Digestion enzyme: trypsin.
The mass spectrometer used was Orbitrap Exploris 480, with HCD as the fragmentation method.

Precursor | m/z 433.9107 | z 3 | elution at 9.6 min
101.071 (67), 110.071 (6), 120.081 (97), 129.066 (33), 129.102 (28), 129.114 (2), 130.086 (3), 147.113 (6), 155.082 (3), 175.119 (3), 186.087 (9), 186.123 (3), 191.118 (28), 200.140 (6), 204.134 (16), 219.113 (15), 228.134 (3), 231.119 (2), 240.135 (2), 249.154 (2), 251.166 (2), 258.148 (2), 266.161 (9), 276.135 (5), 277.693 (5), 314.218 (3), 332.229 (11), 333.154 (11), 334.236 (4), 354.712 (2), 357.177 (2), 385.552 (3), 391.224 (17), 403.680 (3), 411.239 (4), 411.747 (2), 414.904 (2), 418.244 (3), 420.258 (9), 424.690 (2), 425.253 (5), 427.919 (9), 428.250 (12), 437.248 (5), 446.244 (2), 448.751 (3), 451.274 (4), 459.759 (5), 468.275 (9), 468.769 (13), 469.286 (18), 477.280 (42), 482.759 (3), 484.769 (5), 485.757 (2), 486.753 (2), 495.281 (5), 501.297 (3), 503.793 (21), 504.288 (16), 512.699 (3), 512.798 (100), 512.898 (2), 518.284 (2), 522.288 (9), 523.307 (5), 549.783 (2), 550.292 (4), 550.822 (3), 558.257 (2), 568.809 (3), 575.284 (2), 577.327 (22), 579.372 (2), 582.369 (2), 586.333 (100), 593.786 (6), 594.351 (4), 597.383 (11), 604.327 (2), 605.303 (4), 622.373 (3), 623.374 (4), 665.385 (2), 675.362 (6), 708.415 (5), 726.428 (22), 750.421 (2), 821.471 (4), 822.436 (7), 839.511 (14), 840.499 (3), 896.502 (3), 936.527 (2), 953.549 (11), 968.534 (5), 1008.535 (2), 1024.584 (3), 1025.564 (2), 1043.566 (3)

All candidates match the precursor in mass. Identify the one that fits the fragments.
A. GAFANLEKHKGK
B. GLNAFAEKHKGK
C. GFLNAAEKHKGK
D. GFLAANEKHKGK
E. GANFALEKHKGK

A, namely GAFANLEKHKGK.

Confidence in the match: secure
Interpreted peaks: a2 (101.071), imm(H) (110.071), imm(F) (120.081), b2 (129.066), y1-18 (129.102), y1-17 (130.086), y1 (147.113), internal AN (186.087), y2-18 (186.123), internal AF-28 (191.118), internal NL-28 (200.140), y2 (204.134), internal AF (219.113), internal NL (228.134), internal KH (266.161), b3 (276.135), y3-18 (314.218), y3 (332.229), internal FAN (333.154), y6-18^2 (354.712), internal NLE (357.177), y10^3 (391.224), y7-17^2 (411.747), y11^3 (414.904), y7^2 (420.258), y4-18 (451.274), y8-18^2 (468.275), y8-17^2 (468.769), y4 (469.286), y8^2 (477.280), y9-18^2 (503.793), y9-17^2 (504.288), y9^2 (512.798), y10-18^2 (577.327), y10^2 (586.333), y5 (597.383), y6-18 (708.415), y6 (726.428), y7 (839.511), y8-17 (936.527), y8 (953.549), y9 (1024.584)